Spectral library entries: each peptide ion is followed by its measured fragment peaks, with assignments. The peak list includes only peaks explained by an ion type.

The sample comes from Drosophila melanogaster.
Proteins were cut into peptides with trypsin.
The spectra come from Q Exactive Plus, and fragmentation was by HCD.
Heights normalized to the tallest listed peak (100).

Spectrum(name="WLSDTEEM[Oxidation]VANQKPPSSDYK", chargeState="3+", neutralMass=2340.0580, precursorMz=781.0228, ions=[(272.176, 93, "a2+"), (300.171, 28, "b2+"), (310.176, 33, "y2+"), (387.203, 4, "b3+"), (484.203, 6, "internal PPSSD"), (667.340, 5, "y12++"), (696.320, 9, "y6+"), (740.860, 5, "y13++"), (741.360, 5, "y13++ iso1"), (793.373, 85, "y7+"), (805.381, 10, "y14++"), (837.902, 4, "y15-CH4SO++"), (869.902, 11, "y15++"), (888.428, 8, "y16-CH4SO++"), (920.427, 14, "y16++"), (921.471, 13, "y8+"), (977.936, 10, "y17++"), (989.455, 28, "y18-CH4SO++"), (1012.452, 10, "y18-H2O++"), (1021.454, 100, "y18++"), (1045.997, 6, "y19-CH4SO++"), (1049.525, 4, "y9+"), (1077.996, 17, "y19++"), (1163.570, 10, "y10+"), (1234.611, 14, "y11+"), (1333.680, 5, "y12+")])
Certainty: confident

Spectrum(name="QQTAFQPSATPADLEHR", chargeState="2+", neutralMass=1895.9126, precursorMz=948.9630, ions=[(175.119, 12, "y1+"), (239.114, 3, "b2-H2O+"), (240.098, 4, "b2-NH3+"), (257.124, 11, "b2+"), (276.135, 4, "internal FQ"), (312.178, 8, "y2+"), (341.145, 9, "b3-NH3+"), (358.173, 5, "b3+"), (411.200, 9, "b4-H2O+"), (412.183, 28, "b4-NH3+"), (429.210, 5, "b4+"), (441.221, 3, "y3+"), (448.220, 3, "internal QTAF"), (554.304, 10, "y4+"), (558.267, 3, "b5-H2O+"), (559.251, 12, "b5-NH3+"), (576.277, 8, "b5+"), (597.301, 5, "y11++"), (652.326, 3, "y12-H2O++"), (686.326, 9, "b6-H2O+"), (704.334, 8, "b6+"), (837.422, 19, "y7+"), (938.464, 9, "y8+"), (939.957, 31, "prec-H2O++"), (940.457, 43, "prec-NH3++"), (1009.507, 4, "y9+"), (1096.540, 6, "y10+"), (1175.573, 4, "y11-H2O+"), (1193.591, 100, "y11+"), (1321.656, 13, "y12+"), (1468.719, 13, "y13+"), (1539.755, 2, "y14+"), (1640.797, 6, "y15+")])
Certainty: confident